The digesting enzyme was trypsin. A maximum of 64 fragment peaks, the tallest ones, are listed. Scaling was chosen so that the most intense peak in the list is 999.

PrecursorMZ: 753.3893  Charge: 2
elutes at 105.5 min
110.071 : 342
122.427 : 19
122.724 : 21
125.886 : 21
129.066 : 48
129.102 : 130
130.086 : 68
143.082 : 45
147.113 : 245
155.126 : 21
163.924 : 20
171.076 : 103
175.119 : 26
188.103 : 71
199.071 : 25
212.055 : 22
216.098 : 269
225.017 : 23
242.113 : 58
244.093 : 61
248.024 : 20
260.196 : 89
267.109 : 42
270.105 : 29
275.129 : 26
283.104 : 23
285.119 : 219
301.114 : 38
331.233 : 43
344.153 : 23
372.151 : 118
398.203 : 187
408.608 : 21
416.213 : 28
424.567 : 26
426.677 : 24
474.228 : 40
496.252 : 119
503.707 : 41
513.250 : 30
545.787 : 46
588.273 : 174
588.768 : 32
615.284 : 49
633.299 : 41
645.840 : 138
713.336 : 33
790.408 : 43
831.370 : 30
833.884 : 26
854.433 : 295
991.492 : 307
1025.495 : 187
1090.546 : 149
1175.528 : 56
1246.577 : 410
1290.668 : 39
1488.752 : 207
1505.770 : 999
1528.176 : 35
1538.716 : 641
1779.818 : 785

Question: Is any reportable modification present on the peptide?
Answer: Nope.

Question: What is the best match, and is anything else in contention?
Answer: NTSIVHHQEEALK [confident]

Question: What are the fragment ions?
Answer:
110.071 → imm(H)
129.102 → y1-H2O+
130.086 → y1-NH3+
147.113 → y1+
188.103 → a2+
199.071 → b2-NH3+
216.098 → b2+
260.196 → y2+
285.119 → b3-H2O+
331.233 → y3+
398.203 → b4-H2O+
416.213 → b4+
496.252 → y8++
545.787 → y9++
588.273 → b10++
615.284 → b11-NH3++
645.840 → y11++
854.433 → y7+
991.492 → y8+
1090.546 → y9+
1175.528 → b10+
1246.577 → b11+
1290.668 → y11+
1505.770 → prec+

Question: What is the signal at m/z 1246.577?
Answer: m/z 1246.577 is labelled b11+, which refers to the first 11 residues (NTSIVHHQEEA), charge 1+.

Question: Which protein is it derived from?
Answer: Phosphoribosylamine--glycine ligase (purD, Q9ZK07, Helicobacter pylori), residues 152 to 164.